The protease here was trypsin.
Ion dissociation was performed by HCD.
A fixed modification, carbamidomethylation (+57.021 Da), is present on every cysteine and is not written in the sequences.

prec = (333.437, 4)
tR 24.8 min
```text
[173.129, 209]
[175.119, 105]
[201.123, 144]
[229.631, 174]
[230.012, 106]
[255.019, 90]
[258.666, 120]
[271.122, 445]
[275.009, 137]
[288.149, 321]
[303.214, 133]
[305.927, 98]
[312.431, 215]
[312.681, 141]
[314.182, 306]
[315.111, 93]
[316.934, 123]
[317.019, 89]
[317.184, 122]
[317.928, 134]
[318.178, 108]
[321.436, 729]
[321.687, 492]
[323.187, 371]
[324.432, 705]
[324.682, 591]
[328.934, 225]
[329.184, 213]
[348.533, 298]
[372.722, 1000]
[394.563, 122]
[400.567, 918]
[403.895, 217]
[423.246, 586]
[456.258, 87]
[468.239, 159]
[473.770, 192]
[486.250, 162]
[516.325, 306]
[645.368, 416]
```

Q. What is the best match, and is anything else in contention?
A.
  MRPTTVENVKR | 99%

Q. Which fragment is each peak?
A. 372.722 = y6^2, 400.567 = y10^3, 423.246 = y7^2, 271.122 = b2-NH3, 645.368 = y5, 323.187 = y5^2, 288.149 = b2, 314.182 = y5-H2O^2, 516.325 = y4, 348.533 = y9^3, 328.934 = prec-H2O^4, 329.184 = prec-NH3^4, 173.129 = TV-CO internal, 473.770 = y8^2, 486.250 = b4, 468.239 = b4-H2O, 201.123 = TV internal, 303.214 = y2, 258.666 = y4^2, 175.119 = y1, 456.258 = RPTT internal

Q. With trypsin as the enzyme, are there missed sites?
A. 1; cleavage was missed after K10.

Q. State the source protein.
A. Bifunctional 3'-5' exonuclease/ATP-dependent helicase WRN (WRN, Q14191), residues 1190 to 1200.

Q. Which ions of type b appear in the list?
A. b2 and b4.

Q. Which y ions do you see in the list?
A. y1, y2, y4, y5, y6, y7, y8, y9 and y10.